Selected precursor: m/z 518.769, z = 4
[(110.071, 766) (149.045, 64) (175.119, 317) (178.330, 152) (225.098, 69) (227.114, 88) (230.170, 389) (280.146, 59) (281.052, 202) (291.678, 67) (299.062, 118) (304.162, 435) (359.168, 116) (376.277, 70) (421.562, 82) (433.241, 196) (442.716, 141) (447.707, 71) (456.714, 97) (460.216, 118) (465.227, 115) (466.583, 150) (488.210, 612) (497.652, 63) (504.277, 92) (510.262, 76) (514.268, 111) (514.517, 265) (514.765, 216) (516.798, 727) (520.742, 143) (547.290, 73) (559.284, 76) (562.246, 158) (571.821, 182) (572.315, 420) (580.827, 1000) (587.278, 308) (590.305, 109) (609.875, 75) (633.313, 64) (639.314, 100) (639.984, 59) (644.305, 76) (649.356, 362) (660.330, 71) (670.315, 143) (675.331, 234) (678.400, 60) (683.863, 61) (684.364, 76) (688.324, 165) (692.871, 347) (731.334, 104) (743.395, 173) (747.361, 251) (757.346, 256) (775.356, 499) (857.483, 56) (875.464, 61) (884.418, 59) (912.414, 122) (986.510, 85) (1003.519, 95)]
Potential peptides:
1) SRDEVTSHQK(tmt)LEEER (very high, 99%)
Chemical formula: C82[13C]4H143N26[15N]O32
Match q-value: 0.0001
Protein: CAP-Gly domain-containing linker protein 1 (CLIP1, P30622)
Location: 1189-1203
Taxon: Homo sapiens
Measured neutral mass: 2071.047 Da
Marked peaks: 175.119 [y1+ +R], 304.162 [y2+ +E], 562.246 [y4+ +EE], 675.331 [y5+ +L], 516.798 [y6++ +K(tmt)], 580.827 [y7++ +Q], 649.356 [y8++ +H], 433.241 [y8+++], 692.871 [y9++ +S], 743.395 [y10++ +T], 359.168 [b3+ +SRD], 488.210 [b4+ +E], 587.278 [b5+ +V], 688.324 [b6+ +T], 775.356 [b7+ +S], 912.414 [b8+ +H], 456.714 [b8++], 520.742 [b9++ +Q], 466.583 [b10+++ +K(tmt)], 504.277 [b11+++ +L], 547.290 [b12+++ +E], 590.305 [b13+++ +E], 633.313 [b14+++ +E], 571.821 [y7-H2O++], 572.315 [y7-NH3++], 683.863 [y9-H2O++], 684.364 [y9-NH3++], 227.114 [b2-NH3+], 670.315 [b6-H2O+], 757.346 [b7-H2O+], 447.707 [b8-H2O++], 460.216 [a4+], 559.284 [a5+], 660.330 [a6+], 747.361 [a7+], 884.418 [a8+], 514.268 [precursor-H2O++++], 514.517 [precursor-NH3++++], 225.098 [internal-SH], 110.071 [imm. H], 230.170 [intact tag], 514.765 [precursor-NH3++++ M+1]

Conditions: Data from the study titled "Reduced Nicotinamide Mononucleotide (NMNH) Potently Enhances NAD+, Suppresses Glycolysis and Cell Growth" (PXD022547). Taxonomy: Homo sapiens. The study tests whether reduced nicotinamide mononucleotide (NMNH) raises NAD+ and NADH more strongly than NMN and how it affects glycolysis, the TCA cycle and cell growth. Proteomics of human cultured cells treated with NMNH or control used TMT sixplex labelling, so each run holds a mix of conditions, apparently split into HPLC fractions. Sample details: material: cultured cells. Peptides were produced with trypsin as the protease. Data were collected with HCD fragmentation on Orbitrap Fusion Lumos.